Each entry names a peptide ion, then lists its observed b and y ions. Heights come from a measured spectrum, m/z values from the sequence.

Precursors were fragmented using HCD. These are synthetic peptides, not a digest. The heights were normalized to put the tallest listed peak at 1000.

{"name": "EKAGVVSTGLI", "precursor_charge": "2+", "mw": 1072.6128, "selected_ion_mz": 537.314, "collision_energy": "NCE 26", "mzs": [132.102,245.186,258.145,302.207,329.182,386.203,403.255,415.224,471.766,485.272,490.287,584.340,589.356,671.372,772.420,816.483,829.441,942.525], "intensities": [1000,220,60,100,40,20,90,180,260,160,340,250,210,80,100,80,640,790], "ann": ["y1","y2","b2","y3","b3","b4","y4","b9 2+","b10 2+","b5","y5","b6","y6","b7","b8","y9","b9","b10"]}

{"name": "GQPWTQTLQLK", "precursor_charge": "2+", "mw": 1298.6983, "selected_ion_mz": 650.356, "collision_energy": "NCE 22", "mzs": [186.087,557.816,730.446,831.493,1017.573,1114.625], "intensities": [130,1000,10,40,10,150], "ann": ["b2","y9 2+","y6","y7","y8","y9"]}

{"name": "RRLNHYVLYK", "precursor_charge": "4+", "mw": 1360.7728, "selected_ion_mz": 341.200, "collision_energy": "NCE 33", "mzs": [147.113,157.108,226.470,270.672,310.176,339.201,420.733,423.260,426.294,470.267,522.329,540.336,677.395], "intensities": [570,60,80,420,610,1000,770,220,50,230,100,350,130], "ann": ["y1","b2 2+","b5 3+","b4 2+","y2","b5 2+","b6 2+","y3","b3","b7 2+","y4","b4","b5"]}

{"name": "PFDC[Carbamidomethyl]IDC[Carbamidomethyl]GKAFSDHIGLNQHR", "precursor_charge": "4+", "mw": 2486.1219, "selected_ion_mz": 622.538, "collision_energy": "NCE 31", "mzs": [175.119,245.128,312.178,360.155,362.696,419.238,440.236,487.768,520.186,545.281,550.894,554.279,580.618,588.797,618.960,656.655,662.331,667.363,697.850,709.999,724.385,757.308,761.897,790.408,797.364,825.837,837.469,870.423,927.937,974.528,984.479], "intensities": [297,81,54,108,54,135,54,135,54,54,81,162,135,54,54,27,81,108,162,108,1000,216,81,135,297,108,243,162,216,54,81], "ann": ["y1","b2","y2","b3","y6 2+","y7 2+","y3","y8 2+","b4","y9 2+","b14 3+","y4","y15 3+","y10 2+","y16 3+","y17 3+","y11 2+","y5","y12 2+","y18 3+","y6","b13 2+","y13 2+","y14 2+","y20 3+","b14 2+","y7","y15 2+","y16 2+","y8","y17 2+"]}

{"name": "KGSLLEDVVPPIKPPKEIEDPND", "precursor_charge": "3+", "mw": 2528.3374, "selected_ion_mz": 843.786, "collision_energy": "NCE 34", "mzs": [134.045,186.124,248.088,273.156,345.140,372.200,386.240,421.735,460.167,471.269,499.324,519.795,577.272,628.366,641.320,737.437,743.393,794.914,842.462,844.449,914.533,941.530,971.075,1035.596,1056.484,1093.109,1153.537,1248.720,1281.632,1376.815,1491.769], "intensities": [30,30,190,20,820,10,80,30,100,40,140,30,40,120,20,60,350,170,520,1000,60,770,20,20,30,60,210,50,30,20,20], "ann": ["y1","b2","y2","b3","y3","b7 2+","b4","b8 2+","y4","b9 2+","b5","b10 2+","y10 2+","b6","y11 2+","b14 2+","b7","y14 2+","b8","y15 2+","b17 2+","b9","b18 2+","b19 2+","y9","b20 2+","y10","b12","y11","b13","y13"]}

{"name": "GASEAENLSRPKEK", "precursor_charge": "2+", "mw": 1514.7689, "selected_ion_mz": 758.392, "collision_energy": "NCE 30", "mzs": [129.066,147.113,216.098,276.155,345.140,416.178,501.303,545.220,550.807,586.325,650.846,657.404,685.339,694.362,729.881,744.436,772.347,971.563,1015.480,1100.606,1171.643,1240.628,1300.686,1369.671,1387.718], "intensities": [80,110,140,200,100,100,500,60,70,390,180,170,470,1000,160,540,70,640,470,470,510,150,80,110,100], "ann": ["b2","y1","b3","y2","b4","b5","y4","b6","y9 2+","y10 2+","y11 2+","y5","b13 2+","y12 2+","y13 2+","y6","b8","y8","b10","y9","y10","b12","y11","b13","y12"]}

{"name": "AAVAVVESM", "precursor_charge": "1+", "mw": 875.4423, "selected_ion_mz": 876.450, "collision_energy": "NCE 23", "mzs": [237.090,242.150,313.187,366.133,412.255,465.201,511.324,564.270,635.307,640.366,727.398,734.375], "intensities": [30,50,370,30,1000,80,700,90,70,570,320,30], "ann": ["y2","b3","b4","y3","b5","y4","b6","y5","y6","b7","b8","y7"]}

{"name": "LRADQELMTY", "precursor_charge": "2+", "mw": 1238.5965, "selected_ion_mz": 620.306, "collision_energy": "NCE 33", "mzs": [182.081,270.192,283.129,292.661,357.182,413.725,414.169,456.257,529.769,584.315,713.358,826.442,957.482,1058.530], "intensities": [540,30,670,20,80,50,30,230,70,140,1000,960,730,110], "ann": ["y1","b2","y2","b5 2+","b6 2+","b7 2+","y3","b4","b9 2+","b5","b6","b7","b8","b9"]}

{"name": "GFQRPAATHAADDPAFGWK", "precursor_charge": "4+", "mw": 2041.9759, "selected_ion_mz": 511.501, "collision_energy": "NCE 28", "mzs": [147.113,205.097,269.145,333.192,353.190,390.214,446.878,483.749,519.267,537.282,554.786,608.319,612.299,613.636,669.813,705.372,718.339,728.384,753.858,777.870,829.432,1006.463], "intensities": [60,20,50,50,40,140,20,40,70,410,30,90,70,120,1000,40,110,10,120,10,20,20], "ann": ["y1","b2","y4 2+","y2","y6 2+","y3","b13 3+","b9 2+","b10 2+","y4","b11 2+","y5","b12 2+","y17 3+","b13 2+","y6","b14 2+","b7","b15 2+","y15 2+","b8","y9"]}

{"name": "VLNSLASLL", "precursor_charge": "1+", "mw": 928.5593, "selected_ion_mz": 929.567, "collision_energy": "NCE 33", "mzs": [213.160,245.186,327.203,332.218,403.255,414.235,516.339,527.319,598.356,685.388,798.472], "intensities": [750,88,600,25,25,1000,12,288,150,112,25], "ann": ["b2","y2","b3","y3","y4","b4","y5","b5","b6","b7","b8"]}